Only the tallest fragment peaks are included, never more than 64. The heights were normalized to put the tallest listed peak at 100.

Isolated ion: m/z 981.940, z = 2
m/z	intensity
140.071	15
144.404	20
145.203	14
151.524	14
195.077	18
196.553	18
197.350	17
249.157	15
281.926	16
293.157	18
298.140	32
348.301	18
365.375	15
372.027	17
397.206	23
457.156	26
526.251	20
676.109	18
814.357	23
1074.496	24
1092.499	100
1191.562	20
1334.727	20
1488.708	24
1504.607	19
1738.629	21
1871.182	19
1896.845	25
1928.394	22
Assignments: 1092.499 [y10], 1191.562 [y11], 1488.708 [y14], 1074.496 [y10-H2O], 457.156 [b4-H2O], 298.140 [internal EPA], 397.206 [internal PAEV]
ID: ETDEPAEVPTN(+0.98)TSSKDEL
Probability correct: 50%
Observed mass: 1961.865 Da

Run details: The specimen is from Sparus aurata. Digestion: trypsin. MS instrument: Q Exactive.